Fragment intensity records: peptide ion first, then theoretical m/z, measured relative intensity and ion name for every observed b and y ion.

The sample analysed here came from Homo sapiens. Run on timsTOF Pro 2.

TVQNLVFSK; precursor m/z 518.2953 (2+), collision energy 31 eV
-----
	pic 234.145 intensité 25 = y(2)
	pic 329.182 intensité 11 = b(3)
	pic 381.213 intensité 58 = y(3)
	pic 443.225 intensité 23 = b(4)
	pic 480.282 intensité 86 = y(4)
	pic 556.309 intensité 15 = b(5)
	pic 593.366 intensité 100 = y(5)
	pic 707.409 intensité 56 = y(6)
	pic 802.446 intensité 12 = b(7)
	pic 835.467 intensité 89 = y(7)
	pic 934.536 intensité 10 = y(8)
-----

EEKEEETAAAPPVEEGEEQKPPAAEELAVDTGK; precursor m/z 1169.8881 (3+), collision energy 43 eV
-----
	pic 420.209 intensité 70 = y(4)
	pic 516.230 intensité 76 = b(4)
	pic 713.383 intensité 100 = y(14)^2
	pic 774.315 intensité 8 = b(6)
	pic 875.363 intensité 75 = b(7)
	pic 946.400 intensité 57 = b(8)
	pic 1017.437 intensité 24 = b(9)
	pic 1088.474 intensité 82 = b(10)
-----

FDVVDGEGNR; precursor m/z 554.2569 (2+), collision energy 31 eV
-----
	pic 263.103 intensité 33 = b(2)
	pic 346.183 intensité 28 = y(3)
	pic 362.171 intensité 46 = b(3)
	pic 461.239 intensité 16 = b(4)
	pic 532.247 intensité 82 = y(5)
	pic 647.274 intensité 72 = y(6)
	pic 746.343 intensité 100 = y(7)
	pic 845.411 intensité 82 = y(8)
	pic 960.438 intensité 27 = y(9)
-----

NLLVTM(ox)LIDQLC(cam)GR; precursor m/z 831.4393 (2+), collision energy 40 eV
-----
	pic 341.218 intensité 71 = b(3)
	pic 392.171 intensité 50 = y(3)
	pic 440.287 intensité 100 = b(4)
	pic 505.255 intensité 57 = y(4)
	pic 541.334 intensité 35 = b(5)
	pic 633.314 intensité 38 = y(5)
	pic 688.370 intensité 48 = b(6)
	pic 748.341 intensité 35 = y(6)
	pic 801.454 intensité 34 = b(7)
	pic 861.425 intensité 57 = y(7)
	pic 914.538 intensité 28 = b(8)
	pic 974.509 intensité 32 = y(8)
	pic 1029.565 intensité 44 = b(9)
	pic 1222.592 intensité 74 = y(10)
-----

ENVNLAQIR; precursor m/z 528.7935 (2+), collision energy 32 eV
-----
	pic 244.093 intensité 10 = b(2)
	pic 288.203 intensité 75 = y(2)
	pic 416.262 intensité 55 = y(3)
	pic 487.299 intensité 94 = y(4)
	pic 570.288 intensité 36 = b(5)
	pic 600.383 intensité 100 = y(5)
	pic 714.426 intensité 89 = y(6)
	pic 813.494 intensité 36 = y(7)
-----

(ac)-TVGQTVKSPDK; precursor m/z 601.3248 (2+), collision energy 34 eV
-----
	pic 428.214 intensité 44 = b(4)
	pic 529.262 intensité 52 = b(5)
	pic 574.320 intensité 34 = y(5)
	pic 756.425 intensité 58 = b(7)
	pic 774.436 intensité 100 = y(7)
	pic 843.457 intensité 22 = b(8)
	pic 902.494 intensité 15 = y(8)
	pic 959.516 intensité 37 = y(9)
-----

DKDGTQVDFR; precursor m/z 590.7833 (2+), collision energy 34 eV
-----
	pic 244.129 intensité 83 = b(2)
	pic 322.187 intensité 65 = y(2)
	pic 437.214 intensité 98 = y(3)
	pic 645.284 intensité 100 = b(6)
	pic 664.341 intensité 76 = y(5)
	pic 744.352 intensité 59 = b(7)
	pic 765.389 intensité 58 = y(6)
	pic 822.410 intensité 94 = y(7)
	pic 937.437 intensité 65 = y(8)
	pic 1065.532 intensité 66 = y(9)
-----

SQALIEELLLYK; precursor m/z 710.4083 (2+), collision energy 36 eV
-----
	pic 287.135 intensité 4 = b(3)
	pic 400.219 intensité 100 = b(4)
	pic 423.260 intensité 34 = y(3)
	pic 513.303 intensité 42 = b(5)
	pic 536.344 intensité 37 = y(4)
	pic 642.346 intensité 47 = b(6)
	pic 649.428 intensité 46 = y(5)
	pic 778.471 intensité 46 = y(6)
	pic 884.472 intensité 46 = b(8)
	pic 907.513 intensité 94 = y(7)
	pic 1020.598 intensité 42 = y(8)
	pic 1110.641 intensité 14 = b(10)
	pic 1133.682 intensité 26 = y(9)
	pic 1204.719 intensité 34 = y(10)
-----

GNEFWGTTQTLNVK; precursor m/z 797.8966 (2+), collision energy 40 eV
-----
	pic 301.114 intensité 54 = b(3)
	pic 448.183 intensité 100 = b(4)
	pic 473.308 intensité 84 = y(4)
	pic 574.356 intensité 51 = y(5)
	pic 634.262 intensité 86 = b(5)
	pic 691.283 intensité 34 = b(6)
	pic 803.462 intensité 70 = y(7)
	pic 904.510 intensité 69 = y(8)
	pic 961.531 intensité 52 = y(9)
	pic 1147.611 intensité 75 = y(10)
-----

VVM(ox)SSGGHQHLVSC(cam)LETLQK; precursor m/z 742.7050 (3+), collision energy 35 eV
-----
	pic 489.303 intensité 42 = y(4)
	pic 518.735 intensité 57 = b(10)^2
	pic 520.244 intensité 29 = b(5)
	pic 575.277 intensité 100 = b(11)^2
	pic 618.346 intensité 9 = y(5)
	pic 624.811 intensité 67 = b(12)^2
	pic 634.286 intensité 55 = b(7)
	pic 731.430 intensité 41 = y(6)
	pic 796.914 intensité 48 = y(13)^2
	pic 940.968 intensité 68 = y(17)^2
	pic 978.492 intensité 37 = y(8)
	pic 1014.485 intensité 34 = y(18)^2
	pic 1077.561 intensité 7 = y(9)
-----

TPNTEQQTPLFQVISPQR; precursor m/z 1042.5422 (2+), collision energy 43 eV
-----
	pic 400.230 intensité 65 = y(3)
	pic 487.262 intensité 100 = y(4)
	pic 543.241 intensité 64 = b(5)
	pic 671.299 intensité 54 = b(6)
	pic 699.415 intensité 41 = y(6)
	pic 799.358 intensité 64 = b(7)
	pic 827.473 intensité 68 = y(7)
	pic 900.406 intensité 48 = b(8)
	pic 1184.679 intensité 53 = y(10)
	pic 1285.726 intensité 12 = y(11)
-----

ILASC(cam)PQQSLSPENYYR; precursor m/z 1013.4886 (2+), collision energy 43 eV
-----
	pic 545.275 intensité 32 = b(5)
	pic 615.289 intensité 52 = y(4)
	pic 770.387 intensité 35 = b(7)
	pic 841.384 intensité 100 = y(6)
	pic 928.416 intensité 65 = y(7)
	pic 1041.500 intensité 80 = y(8)
	pic 1098.561 intensité 58 = b(10)
	pic 1128.532 intensité 49 = y(9)
	pic 1481.702 intensité 16 = y(12)
-----

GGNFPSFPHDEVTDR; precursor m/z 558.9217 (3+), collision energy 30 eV
-----
	pic 229.093 intensité 16 = b(3)
	pic 391.194 intensité 24 = y(3)
	pic 436.199 intensité 69 = y(7)^2
	pic 471.217 intensité 23 = b(9)^2
	pic 484.725 intensité 60 = y(8)^2
	pic 490.262 intensité 19 = y(4)
	pic 558.259 intensité 27 = y(9)^2
	pic 601.775 intensité 52 = y(10)^2
	pic 619.305 intensité 32 = y(5)
	pic 650.302 intensité 100 = y(11)^2
	pic 723.836 intensité 27 = y(12)^2
	pic 734.332 intensité 29 = y(6)
	pic 871.390 intensité 16 = y(7)
	pic 968.443 intensité 23 = y(8)
-----